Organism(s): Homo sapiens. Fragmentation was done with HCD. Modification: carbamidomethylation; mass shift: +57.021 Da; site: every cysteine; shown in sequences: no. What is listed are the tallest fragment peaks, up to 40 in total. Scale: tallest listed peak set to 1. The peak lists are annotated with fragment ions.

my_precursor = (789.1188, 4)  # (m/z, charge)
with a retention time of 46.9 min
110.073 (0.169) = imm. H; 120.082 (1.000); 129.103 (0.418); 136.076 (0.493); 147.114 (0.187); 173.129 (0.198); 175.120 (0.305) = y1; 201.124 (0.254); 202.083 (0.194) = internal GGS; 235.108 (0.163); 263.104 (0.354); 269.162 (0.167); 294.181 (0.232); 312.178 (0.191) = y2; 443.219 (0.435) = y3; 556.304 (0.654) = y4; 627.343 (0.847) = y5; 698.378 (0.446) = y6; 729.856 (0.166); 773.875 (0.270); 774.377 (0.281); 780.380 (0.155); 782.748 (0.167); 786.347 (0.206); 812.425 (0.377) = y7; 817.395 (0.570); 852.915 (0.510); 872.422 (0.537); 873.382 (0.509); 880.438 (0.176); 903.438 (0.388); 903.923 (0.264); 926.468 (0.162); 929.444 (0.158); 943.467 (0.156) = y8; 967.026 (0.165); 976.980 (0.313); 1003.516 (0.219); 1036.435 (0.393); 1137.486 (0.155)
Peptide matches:
- [Acetyl]-ERRGGSLDINDGHCGTGLGSEMNAALMHR: 0.90
PTMs: acetylation on the N-terminus; Chemical formula: C125H205N45O45S3; Calculated monoisotopic mass: 3152.4298 Da; Error: +5.2 ppm; Matched intensity: 29%; Protein match: GRB2-related adapter protein 2 (GRAP2, O75791); Position in protein: 231-259; Neutral mass: 3152.446 Da